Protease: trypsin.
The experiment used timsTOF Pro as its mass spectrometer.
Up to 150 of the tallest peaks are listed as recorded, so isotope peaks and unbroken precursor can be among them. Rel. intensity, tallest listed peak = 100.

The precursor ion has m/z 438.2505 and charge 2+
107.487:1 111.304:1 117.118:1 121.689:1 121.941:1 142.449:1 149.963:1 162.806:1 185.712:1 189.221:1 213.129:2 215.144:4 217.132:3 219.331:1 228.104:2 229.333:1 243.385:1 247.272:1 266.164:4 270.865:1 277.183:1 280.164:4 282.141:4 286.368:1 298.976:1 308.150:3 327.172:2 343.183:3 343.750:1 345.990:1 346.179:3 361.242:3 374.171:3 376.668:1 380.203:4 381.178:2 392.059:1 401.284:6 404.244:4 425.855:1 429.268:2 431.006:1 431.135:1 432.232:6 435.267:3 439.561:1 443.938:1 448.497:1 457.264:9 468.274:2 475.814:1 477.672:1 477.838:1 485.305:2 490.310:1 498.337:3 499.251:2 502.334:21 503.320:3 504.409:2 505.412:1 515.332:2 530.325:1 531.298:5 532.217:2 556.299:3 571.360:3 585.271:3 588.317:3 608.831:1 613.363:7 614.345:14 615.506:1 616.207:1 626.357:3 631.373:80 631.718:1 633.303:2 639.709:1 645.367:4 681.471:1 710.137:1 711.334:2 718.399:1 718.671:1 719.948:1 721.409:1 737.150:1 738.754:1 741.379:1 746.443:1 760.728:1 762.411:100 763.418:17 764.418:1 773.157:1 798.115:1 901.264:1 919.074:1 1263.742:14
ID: IMETLIR
Certainty: almost certain, 99%
Modifications: none | Intensity explained: 66% | Backbone bonds with an ion: 4 of 6 | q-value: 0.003 | Neutral mass: 874.486 Da | Peptide ends: one end was not made by the enzyme | Stretches of unproven order: L5-R7
Identified fragments: 217.132 = a(2), 346.179 = a(3), 374.171 = b(3), 401.284 = y(3), 457.264 = internal-ETLI, 485.305 = y(4)-NH3, 502.334 = y(4), 613.363 = y(5)-H2O, 614.345 = y(5)-NH3, 631.373 = y(5), 762.411 = y(6), 763.418 = y(6) 13C, 764.418 = y(6) 13C2